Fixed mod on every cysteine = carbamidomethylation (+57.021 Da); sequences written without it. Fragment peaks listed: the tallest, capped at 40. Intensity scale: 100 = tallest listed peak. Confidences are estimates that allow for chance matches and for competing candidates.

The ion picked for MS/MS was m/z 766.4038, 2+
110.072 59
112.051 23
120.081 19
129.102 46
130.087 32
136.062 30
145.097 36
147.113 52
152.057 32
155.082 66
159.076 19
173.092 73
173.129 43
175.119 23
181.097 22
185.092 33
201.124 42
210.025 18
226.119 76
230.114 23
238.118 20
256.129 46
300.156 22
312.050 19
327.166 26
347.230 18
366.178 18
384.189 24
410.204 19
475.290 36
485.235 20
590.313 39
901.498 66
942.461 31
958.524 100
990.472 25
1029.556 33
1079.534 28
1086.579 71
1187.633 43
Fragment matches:
* 129.102 = y1-18
* 130.087 = y1-17
* 145.097 = a2
* 147.113 = y1
* 155.082 = b2-18
* 159.076 = internal TG
* 173.092 = b2
* 173.129 = internal SL-28
* 201.124 = internal SL
* 226.119 = b3-18
* 230.114 = internal TGA
* 238.118 = internal GPT-18
* 256.129 = internal GPT
* 327.166 = b4-18
* 347.230 = y3
* 475.290 = y4
* 485.235 = b6-18
* 590.313 = y5
* 901.498 = y8
* 958.524 = y9
* 1029.556 = y10
* 1086.579 = y11
* 1187.633 = y12
Peptide matches:
1. ATATTGAGPTIDQSLK - secure
Modifications: none | Elemental formula: C64H110N18O25 | Theoretical neutral mass: 1530.7890 Da | Bonds covered: 10 of 15 | Source protein: EGF-like domain-containing protein (CELE_F58H1.6, Q21015) | Residues: 157-172 | Species: Caenorhabditis elegans | Observed mass: 1530.793 Da | Residues whose order the peaks leave open: A1-T2, A3-T4, P9-I11, S14-L15

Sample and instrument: The study's record names Caenorhabditis elegans and Homo sapiens. Cleavage enzyme: trypsin. Acquisition details: instrument Q Exactive HF, fragmentation HCD.